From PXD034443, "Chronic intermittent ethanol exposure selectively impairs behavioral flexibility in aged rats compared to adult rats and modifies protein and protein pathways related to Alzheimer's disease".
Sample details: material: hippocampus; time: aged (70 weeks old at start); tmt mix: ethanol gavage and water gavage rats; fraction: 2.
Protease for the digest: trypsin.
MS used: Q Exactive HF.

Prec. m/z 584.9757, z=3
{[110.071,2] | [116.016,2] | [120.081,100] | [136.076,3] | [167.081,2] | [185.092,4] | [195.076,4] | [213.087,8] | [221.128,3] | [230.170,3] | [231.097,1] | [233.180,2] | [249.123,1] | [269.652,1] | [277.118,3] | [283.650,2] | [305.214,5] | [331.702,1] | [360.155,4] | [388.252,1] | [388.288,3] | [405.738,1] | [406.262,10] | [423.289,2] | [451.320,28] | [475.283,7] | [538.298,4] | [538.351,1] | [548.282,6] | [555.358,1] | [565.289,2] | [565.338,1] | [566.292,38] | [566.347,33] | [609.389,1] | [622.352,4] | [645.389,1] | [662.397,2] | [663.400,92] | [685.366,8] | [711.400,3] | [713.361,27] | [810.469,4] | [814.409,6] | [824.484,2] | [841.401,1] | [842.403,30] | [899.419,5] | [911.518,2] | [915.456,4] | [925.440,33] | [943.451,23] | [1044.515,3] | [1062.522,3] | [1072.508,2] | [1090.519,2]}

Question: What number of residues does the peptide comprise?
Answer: Residue count: 9.

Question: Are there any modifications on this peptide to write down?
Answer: Yes, the following: a TMTpro tag on the N-terminus, carbamidomethylation on C2 and a TMTpro tag on K9.

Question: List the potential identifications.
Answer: (tmtpro)-TC(cam)FETFPDK(tmtpro)
Confidence: 0.99
Other contenders: -

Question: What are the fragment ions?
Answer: [(451.320, "y1"), (566.347, "y2"), (663.400, "y3"), (810.469, "y4"), (405.738, "y4 2+"), (911.518, "y5"), (406.262, "b1"), (566.292, "b2"), (713.361, "b3"), (842.403, "b4"), (943.451, "b5"), (1090.519, "b6"), (645.389, "y3-H2O"), (548.282, "b2-H2O"), (925.440, "b5-H2O"), (1072.508, "b6-H2O"), (538.298, "a2"), (685.366, "a3"), (814.409, "a4"), (915.456, "a5"), (1062.522, "a6"), (185.092, "int PD-CO"), (213.087, "int PD"), (221.128, "int TF-CO"), (231.097, "int ET"), (249.123, "int TF"), (277.118, "int FE"), (360.155, "int FPD"), (120.081, "imm F"), (305.214, "intact tag")]

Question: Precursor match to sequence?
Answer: The calculated value is m/z 584.9756, and the resulting error is +0.2 ppm.

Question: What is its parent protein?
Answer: Glycogen phosphorylase, brain form (Pygb, P53534), residues 325 to 333.

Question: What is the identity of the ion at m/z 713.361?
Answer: The peak at m/z 713.361 is b3: the first 3 residues (TCF), charge 1+.

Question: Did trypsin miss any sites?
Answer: No.